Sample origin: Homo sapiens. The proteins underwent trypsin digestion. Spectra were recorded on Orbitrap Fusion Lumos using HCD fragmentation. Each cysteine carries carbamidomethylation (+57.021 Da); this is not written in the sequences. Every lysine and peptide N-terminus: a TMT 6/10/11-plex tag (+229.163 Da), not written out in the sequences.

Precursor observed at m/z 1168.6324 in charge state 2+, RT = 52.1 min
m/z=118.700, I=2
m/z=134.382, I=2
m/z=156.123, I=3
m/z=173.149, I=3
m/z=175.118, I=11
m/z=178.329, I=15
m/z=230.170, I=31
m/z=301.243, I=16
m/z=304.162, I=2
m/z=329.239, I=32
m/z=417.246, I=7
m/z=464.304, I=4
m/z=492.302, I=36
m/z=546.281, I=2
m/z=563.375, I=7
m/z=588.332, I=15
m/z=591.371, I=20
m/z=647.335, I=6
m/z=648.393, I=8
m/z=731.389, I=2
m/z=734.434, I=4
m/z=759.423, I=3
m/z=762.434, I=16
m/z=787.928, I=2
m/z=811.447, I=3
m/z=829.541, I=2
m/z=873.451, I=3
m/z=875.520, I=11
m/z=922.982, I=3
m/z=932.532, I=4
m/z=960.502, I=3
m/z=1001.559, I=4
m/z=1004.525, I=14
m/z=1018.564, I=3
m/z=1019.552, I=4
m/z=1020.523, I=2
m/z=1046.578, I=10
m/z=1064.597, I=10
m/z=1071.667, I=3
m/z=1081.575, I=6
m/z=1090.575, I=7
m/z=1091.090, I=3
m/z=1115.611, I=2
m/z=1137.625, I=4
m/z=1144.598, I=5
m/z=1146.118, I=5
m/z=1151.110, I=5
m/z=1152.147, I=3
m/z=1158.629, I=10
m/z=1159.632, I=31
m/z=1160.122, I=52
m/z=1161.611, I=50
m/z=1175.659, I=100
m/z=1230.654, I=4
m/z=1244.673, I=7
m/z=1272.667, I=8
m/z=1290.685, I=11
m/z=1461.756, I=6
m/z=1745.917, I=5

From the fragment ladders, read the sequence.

The precursor ion at m/z 1168.6324 carries charge 2+, so its neutral mass is 2335.250 Da.

y ions, from the C-terminus, starting at water plus a proton (19.018):
y1 175.118: +156.100 = R
y2 304.162: +129.044 = E
y3 417.246: +113.084 = L/I
y4 546.281: +129.035 = E
y5 647.335: +101.054 = T
y 1175.659: +528.324 = a stretch that the mass alone does not identify
y 1290.685: +115.026 = maybe D
y 1461.756: +171.071 = possibly G + N (order not shown)
y 1745.917: +284.161 = possibly Q + R (order not shown)
The whole peptide (MH+) lies 590.34 above the last y ion, matching a stretch that the mass alone does not identify

Starting from a proton (1.007), the b series reads from the N-terminus:
b1 329.239: +328.232 = V with the terminal +229.16
b2 492.302: +163.063 = Y
b3 591.371: +99.069 = V
b4 648.393: +57.022 = G
b5 762.434: +114.041 = N
b6 875.520: +113.086 = L/I
b7 932.532: +57.012 = G
b8 1046.578: +114.046 = N
b9 1161.611: +115.033 = maybe D

The steps fix VYVGNLGN[115.033 Da][528.324 Da]TELER, where a mass stands for residues that they leave open. Read L as L or I.

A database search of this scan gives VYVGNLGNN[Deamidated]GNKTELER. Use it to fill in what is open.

- N[Deamidated]: calculated 115.027, observed 115.033
- GNK[TMT6plex]: calculated 528.322, observed 528.324
Total: 2335.254 Da calculated, 2335.250 Da from the precursor.

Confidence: 99%
Assignments:
mz,ion
175.118,y1
230.170,cleaved tag
301.243,a1
304.162,y2
329.239,b1
417.246,y3
464.304,a2
492.302,b2
546.281,y4
563.375,a3
588.332,y8^2
591.371,b3
647.335,y5
648.393,b4
731.389,y11^2
762.434,b5
787.928,y12^2
873.451,y14^2
875.520,b6
922.982,y15^2
932.532,b7
1004.525,y16^2
1046.578,b8
1081.575,b16^2
1144.598,b9-17
1158.629,y8-17
1159.632,parent-18^2
1160.122,parent-17^2
1161.611,b9
1175.659,y8
1272.667,y9-18
1290.685,y9
1461.756,y11
1745.917,y14